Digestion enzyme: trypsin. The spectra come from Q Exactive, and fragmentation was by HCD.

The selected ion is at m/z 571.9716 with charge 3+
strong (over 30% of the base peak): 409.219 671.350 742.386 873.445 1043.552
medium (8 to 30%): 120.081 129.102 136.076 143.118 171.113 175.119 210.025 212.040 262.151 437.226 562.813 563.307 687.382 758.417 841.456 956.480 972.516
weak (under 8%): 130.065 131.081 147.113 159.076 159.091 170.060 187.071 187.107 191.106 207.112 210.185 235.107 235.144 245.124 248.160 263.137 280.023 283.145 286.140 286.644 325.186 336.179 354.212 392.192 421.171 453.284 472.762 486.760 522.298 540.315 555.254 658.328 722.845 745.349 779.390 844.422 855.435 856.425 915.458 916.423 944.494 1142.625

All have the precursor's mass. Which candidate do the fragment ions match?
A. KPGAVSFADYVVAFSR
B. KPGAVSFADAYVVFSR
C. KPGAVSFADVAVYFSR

It's C: KPGAVSFADVAVYFSR.

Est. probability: 99%
Fragment ions: 175.119 y1 | 262.151 y2 | 409.219 y3 | 286.644 y4²⁺ | 671.350 y5 | 336.179 y5²⁺ | 742.386 y6 | 841.456 y7 | 956.480 y8 | 354.212 b4 | 453.284 b5 | 540.315 b6 | 687.382 b7 | 758.417 b8 | 873.445 b9 | 437.226 b9²⁺ | 972.516 b10 | 486.760 b10²⁺ | 1043.552 b11 | 1142.625 b12 | 245.124 y2-NH3 | 392.192 y3-NH3 | 555.254 y4-NH3 | 522.298 b6-H2O | 855.435 b9-H2O | 856.425 b9-NH3 | 562.813 b12-H2O²⁺ | 143.118 int(AV-CO) | 159.076 int(AD-CO) | 171.113 int(AV) | 187.071 int(AD) | 187.107 int(VS) | 207.112 int(SF-CO) | 235.107 int(SF) | 235.144 int(VY-CO) | 263.137 int(VY) | 286.140 int(ADV) | 325.186 int(PGAV) | 421.171 int(SFAD) | 120.081 immonium F | 136.076 immonium Y